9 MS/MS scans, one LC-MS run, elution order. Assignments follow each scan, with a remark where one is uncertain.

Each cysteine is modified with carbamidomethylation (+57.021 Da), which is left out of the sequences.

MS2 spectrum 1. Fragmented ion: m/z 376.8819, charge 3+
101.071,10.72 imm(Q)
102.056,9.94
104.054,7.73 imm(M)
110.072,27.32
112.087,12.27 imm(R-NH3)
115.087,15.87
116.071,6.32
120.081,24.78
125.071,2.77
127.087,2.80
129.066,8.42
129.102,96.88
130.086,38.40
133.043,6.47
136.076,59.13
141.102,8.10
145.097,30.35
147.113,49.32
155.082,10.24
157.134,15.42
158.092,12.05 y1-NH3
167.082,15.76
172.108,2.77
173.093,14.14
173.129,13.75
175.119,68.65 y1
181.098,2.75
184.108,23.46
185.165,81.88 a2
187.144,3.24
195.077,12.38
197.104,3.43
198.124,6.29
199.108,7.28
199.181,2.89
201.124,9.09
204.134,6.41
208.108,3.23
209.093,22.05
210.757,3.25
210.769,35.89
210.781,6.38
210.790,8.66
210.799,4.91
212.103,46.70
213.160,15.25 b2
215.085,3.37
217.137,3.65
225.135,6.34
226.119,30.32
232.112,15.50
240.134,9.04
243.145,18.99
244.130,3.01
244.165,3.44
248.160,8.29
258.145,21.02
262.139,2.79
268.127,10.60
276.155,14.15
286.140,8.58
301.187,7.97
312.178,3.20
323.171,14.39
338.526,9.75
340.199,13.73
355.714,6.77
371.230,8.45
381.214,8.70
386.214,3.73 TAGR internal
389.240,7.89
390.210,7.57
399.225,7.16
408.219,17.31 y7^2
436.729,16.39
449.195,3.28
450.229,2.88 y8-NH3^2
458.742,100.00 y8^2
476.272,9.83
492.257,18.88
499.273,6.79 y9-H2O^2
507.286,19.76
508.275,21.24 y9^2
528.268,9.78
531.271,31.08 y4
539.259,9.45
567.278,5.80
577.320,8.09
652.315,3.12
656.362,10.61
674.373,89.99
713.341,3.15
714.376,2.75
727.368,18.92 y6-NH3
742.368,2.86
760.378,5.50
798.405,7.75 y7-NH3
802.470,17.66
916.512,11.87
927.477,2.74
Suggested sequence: LVTAGRPMQR
Certainty: 80%

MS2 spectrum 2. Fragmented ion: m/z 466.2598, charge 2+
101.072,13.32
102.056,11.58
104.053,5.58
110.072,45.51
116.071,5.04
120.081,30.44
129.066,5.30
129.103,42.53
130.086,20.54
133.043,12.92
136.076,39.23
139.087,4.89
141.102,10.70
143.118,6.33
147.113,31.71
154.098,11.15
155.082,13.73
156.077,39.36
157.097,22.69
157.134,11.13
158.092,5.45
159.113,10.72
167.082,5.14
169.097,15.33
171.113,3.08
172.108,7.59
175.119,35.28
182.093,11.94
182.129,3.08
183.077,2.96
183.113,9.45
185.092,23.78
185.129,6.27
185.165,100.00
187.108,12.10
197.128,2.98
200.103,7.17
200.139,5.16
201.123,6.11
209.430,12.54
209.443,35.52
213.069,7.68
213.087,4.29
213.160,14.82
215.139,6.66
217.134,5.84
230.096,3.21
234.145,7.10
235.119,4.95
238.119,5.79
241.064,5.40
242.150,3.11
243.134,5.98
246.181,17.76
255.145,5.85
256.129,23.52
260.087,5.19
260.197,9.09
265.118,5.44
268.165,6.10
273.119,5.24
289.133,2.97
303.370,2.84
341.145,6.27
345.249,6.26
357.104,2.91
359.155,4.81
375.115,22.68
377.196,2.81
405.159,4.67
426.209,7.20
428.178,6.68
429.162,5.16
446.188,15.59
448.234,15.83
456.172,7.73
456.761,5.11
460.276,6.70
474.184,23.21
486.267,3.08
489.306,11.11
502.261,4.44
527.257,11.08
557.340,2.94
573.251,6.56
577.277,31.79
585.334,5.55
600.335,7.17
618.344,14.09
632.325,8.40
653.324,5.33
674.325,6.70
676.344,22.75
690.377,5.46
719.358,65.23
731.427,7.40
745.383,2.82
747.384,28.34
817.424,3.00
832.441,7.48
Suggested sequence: no reliable match

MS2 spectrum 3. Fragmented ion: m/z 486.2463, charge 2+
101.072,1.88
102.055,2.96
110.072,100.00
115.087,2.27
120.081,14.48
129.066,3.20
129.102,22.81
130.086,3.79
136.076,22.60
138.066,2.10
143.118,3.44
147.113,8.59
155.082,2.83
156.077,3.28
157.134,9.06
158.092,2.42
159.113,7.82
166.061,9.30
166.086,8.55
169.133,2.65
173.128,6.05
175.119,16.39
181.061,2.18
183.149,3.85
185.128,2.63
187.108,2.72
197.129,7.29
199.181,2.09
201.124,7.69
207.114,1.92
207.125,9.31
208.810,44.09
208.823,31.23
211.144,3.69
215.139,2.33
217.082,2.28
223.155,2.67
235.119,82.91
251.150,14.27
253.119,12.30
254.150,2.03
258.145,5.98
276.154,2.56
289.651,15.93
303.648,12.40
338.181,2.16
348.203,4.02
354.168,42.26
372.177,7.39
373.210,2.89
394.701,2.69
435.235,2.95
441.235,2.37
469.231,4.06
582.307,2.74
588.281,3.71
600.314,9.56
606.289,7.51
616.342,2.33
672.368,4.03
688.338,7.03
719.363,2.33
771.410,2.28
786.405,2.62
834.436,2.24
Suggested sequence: no peptide assigned

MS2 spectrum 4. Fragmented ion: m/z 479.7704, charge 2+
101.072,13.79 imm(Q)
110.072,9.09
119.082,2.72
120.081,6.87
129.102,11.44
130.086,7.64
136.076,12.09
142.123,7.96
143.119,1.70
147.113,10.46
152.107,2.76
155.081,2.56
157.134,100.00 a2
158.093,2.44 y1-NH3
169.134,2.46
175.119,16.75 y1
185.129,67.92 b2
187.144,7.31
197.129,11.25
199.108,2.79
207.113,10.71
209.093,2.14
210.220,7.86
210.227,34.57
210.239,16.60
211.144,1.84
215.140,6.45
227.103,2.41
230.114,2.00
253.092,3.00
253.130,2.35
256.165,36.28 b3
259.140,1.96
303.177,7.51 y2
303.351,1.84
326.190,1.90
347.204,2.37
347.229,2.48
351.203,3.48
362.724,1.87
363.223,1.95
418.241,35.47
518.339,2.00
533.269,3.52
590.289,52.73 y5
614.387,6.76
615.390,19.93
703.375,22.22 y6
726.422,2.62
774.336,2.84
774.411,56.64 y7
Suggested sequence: LAALSAEQR
Certainty: 75%

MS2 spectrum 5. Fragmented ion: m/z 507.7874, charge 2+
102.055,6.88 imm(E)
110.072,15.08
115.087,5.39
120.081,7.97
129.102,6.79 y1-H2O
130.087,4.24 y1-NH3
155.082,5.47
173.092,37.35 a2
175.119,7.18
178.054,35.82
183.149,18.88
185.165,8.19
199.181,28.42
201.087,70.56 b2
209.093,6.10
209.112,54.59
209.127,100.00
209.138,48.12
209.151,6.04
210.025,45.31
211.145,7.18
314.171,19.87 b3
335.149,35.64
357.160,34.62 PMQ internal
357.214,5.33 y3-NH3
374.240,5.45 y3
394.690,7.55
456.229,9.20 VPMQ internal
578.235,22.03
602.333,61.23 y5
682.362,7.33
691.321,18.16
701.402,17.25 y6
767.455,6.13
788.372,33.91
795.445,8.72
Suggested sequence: AEIVPMQVK
Certainty: 80%

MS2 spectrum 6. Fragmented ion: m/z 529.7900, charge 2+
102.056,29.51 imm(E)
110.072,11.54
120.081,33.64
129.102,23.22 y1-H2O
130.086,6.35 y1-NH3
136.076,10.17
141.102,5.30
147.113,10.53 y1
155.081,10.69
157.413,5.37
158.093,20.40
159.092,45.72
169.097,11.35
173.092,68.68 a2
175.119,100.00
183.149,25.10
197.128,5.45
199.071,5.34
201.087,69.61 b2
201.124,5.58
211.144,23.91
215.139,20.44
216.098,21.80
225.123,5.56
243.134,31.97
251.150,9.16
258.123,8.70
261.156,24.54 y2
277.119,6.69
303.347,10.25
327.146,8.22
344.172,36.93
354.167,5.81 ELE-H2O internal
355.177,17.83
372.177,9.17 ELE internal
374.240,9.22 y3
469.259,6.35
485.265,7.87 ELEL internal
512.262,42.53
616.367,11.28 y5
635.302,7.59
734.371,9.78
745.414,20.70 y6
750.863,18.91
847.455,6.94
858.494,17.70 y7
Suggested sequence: AELELELNK
Certainty: 95%
Formula: C46H79N11O17; Bond coverage: 6 of 8; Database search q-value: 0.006

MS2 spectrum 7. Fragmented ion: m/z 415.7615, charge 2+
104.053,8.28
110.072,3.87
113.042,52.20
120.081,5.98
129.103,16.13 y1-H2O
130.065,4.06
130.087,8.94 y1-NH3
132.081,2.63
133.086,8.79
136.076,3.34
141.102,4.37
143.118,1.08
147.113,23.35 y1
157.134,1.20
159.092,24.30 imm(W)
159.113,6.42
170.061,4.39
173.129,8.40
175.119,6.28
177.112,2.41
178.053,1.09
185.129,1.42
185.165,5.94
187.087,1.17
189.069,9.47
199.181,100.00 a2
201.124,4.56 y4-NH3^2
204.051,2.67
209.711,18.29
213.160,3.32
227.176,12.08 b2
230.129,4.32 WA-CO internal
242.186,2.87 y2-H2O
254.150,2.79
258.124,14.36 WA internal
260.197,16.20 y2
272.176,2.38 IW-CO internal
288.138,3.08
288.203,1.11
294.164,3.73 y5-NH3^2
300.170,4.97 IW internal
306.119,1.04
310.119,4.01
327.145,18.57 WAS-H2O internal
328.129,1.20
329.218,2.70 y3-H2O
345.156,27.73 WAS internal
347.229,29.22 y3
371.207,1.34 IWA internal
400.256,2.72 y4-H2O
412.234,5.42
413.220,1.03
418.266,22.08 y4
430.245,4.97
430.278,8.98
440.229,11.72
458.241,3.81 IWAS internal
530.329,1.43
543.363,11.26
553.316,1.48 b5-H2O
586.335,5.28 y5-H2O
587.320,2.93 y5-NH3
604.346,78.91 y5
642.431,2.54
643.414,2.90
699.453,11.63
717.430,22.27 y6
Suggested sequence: IIWASIK
Certainty: 98%
Formula: C41H67N9O9; Bond coverage: 6 of 6; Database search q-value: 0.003

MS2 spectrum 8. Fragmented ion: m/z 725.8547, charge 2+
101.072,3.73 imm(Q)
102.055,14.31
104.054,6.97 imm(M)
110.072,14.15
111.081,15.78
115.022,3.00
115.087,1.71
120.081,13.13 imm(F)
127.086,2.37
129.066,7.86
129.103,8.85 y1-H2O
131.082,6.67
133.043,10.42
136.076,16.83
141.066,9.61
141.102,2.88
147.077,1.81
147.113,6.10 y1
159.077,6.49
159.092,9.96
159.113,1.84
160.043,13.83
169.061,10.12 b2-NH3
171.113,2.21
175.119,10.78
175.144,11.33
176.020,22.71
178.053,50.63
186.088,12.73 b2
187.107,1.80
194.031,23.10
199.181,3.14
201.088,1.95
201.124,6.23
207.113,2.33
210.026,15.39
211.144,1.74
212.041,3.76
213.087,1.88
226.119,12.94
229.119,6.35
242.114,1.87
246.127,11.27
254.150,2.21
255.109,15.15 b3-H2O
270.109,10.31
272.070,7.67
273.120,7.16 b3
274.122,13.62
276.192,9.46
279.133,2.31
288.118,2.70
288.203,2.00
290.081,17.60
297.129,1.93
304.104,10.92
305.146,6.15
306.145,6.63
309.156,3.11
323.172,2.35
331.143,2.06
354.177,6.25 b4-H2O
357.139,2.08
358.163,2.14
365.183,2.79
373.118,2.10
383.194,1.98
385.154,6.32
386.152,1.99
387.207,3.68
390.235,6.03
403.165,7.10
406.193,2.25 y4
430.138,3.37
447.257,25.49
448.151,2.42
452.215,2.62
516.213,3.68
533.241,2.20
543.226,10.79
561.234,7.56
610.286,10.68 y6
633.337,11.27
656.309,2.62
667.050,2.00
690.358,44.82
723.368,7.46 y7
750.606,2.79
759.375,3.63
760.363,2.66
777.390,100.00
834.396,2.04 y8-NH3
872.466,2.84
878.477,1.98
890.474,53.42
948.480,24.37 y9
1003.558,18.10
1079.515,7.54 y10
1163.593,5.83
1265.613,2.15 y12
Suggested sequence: GQSVMPQIGFGSDK
Certainty: 90%
Formula: C62H99N17O21S; Bond coverage: 8 of 13; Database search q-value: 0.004

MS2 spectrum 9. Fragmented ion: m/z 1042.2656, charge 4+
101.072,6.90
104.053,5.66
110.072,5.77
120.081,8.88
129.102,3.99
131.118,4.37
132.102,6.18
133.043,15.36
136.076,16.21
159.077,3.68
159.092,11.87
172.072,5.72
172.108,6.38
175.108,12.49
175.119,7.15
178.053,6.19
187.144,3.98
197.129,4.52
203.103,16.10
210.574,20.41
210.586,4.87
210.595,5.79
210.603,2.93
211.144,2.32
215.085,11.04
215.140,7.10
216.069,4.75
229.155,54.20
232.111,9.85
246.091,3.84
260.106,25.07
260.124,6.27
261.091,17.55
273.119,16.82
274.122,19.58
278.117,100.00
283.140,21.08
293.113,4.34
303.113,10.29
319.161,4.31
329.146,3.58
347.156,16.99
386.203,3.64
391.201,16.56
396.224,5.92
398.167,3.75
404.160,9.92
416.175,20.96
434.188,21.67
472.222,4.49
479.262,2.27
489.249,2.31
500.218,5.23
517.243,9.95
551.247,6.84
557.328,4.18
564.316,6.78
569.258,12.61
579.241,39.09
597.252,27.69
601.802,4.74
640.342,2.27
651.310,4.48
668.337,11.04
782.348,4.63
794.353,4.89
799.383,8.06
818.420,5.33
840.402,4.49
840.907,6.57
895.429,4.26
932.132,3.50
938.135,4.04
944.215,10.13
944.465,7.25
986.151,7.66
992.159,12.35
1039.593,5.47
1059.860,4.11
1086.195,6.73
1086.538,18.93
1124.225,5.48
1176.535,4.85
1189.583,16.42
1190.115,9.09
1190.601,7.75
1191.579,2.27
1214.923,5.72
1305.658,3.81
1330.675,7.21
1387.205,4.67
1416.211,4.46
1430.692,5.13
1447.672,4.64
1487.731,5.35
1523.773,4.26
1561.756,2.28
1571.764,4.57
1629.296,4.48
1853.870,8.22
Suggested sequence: unassigned

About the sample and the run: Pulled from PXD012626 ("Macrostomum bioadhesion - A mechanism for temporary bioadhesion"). The material is from Macrostomum lignano. Proteolytic enzyme: trypsin. Spectra were acquired by HCD fragmentation; the instrument was Q Exactive.